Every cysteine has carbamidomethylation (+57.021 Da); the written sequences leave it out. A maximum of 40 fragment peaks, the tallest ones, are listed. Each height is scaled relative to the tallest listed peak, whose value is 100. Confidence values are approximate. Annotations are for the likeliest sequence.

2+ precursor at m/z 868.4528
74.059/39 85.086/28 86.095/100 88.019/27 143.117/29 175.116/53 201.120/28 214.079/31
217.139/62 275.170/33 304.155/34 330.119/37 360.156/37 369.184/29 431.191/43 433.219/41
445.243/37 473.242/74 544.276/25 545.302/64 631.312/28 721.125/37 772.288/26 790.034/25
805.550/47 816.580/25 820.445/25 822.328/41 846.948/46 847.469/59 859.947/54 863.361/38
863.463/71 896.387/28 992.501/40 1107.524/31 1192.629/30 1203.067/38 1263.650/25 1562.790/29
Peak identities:
y1 +R: 175.116
y2 +E: 304.155
y4 +LQ: 545.302
y6 +K[Carbamyl]F: 863.463
y7 +E: 992.501
y9 +SL: 1192.629
y10 +A: 1263.650
b3 +IMD: 360.156
b4 +I: 473.242
b5 +A: 544.276
b6 +S: 631.312
a2: 217.139
a4: 445.243
precursor-NH3++: 859.947
int(SL): 201.120
int(MDIA): 431.191
imm. L/I: 86.095
Possible peptides: {"IMDIASLEK[Carbamyl]FLQER": 0.90}
Error: -3.7 ppm; Bonds covered: 9 of 13; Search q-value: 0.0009; Neutral mass: 1734.891 Da; Order not fixed by the main ion series: I1-D3, K9-F10, L11-Q12

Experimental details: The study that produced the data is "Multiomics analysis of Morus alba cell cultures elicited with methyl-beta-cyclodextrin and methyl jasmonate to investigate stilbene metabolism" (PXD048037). The sample was taken from Morus alba. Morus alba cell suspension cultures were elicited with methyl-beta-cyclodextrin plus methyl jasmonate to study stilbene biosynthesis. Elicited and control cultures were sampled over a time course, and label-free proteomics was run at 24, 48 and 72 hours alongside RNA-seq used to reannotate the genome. Experimental condition: material: suspension culture cells; extract: total protein, phenol extraction, tryptic digest. The enzyme used for digestion was trypsin. Mass spectrometer: 6550 iFunnel Q-TOF LC/MS. Fragmentation method: CID.